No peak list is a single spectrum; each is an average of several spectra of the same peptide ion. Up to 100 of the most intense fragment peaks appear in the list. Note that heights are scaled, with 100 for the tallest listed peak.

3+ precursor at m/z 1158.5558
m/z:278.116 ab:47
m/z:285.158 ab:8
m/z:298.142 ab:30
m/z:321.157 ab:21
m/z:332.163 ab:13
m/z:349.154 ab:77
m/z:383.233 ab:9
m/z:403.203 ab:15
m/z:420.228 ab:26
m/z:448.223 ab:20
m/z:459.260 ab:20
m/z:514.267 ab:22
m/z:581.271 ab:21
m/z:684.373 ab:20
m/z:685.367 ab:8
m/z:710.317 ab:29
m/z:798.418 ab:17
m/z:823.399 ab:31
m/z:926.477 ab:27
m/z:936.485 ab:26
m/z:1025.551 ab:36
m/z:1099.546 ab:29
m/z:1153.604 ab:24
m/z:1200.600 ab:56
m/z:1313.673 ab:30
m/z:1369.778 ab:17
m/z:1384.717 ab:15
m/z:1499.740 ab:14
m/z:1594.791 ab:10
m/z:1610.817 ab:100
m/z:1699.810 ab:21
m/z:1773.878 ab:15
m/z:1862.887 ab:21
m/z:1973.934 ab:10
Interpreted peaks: y4+ at 581.271 | y5+ +E at 710.317 | y6+ +L at 823.399 | y7+ +L at 936.485 | y8+ +Y at 1099.546 | y9+ +T at 1200.600 | y10+ +I at 1313.673 | y11+ +A at 1384.717 | y13+ +PE at 1610.817 | y14+ +Y at 1773.878 | b4+ at 514.267 | b6+ +GI at 684.373 | b7+ +N at 798.418 | b8+ +Q at 926.477 | b9+ +V at 1025.551 | y6-H2O++ at 403.203 | internal GIN at 285.158 | internal PEA at 298.142 | b6+ M+1 at 685.367
Best match: RIEDGINQVQ(+0.98)C(+57.02)SVAEYPEAITYLLEQYDR
Estimated probability: 0.90
Competing matches: RIEDGIN(+0.98)QVQC(+57.02)SVAEYPEAITYLLEQYDR, probability 0.05
The fragments leave the site open.
Modified residues: deamidation on Q10 and carbamidomethylation on C11 | Chemical formula: C151H233N39O53S | Calculated monoisotopic mass: 3472.6457 Da | Intensity explained: 61% | Protein match: RNA polymerase sigma factor RpoD (rpoD, P00579) | Species: Escherichia coli | Order not shown by the fragments: R1-D4, G5-I6, Q10-E15, P17-E18, Q26-R29

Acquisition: This sample is of Escherichia coli origin. Fragmentation: HCD.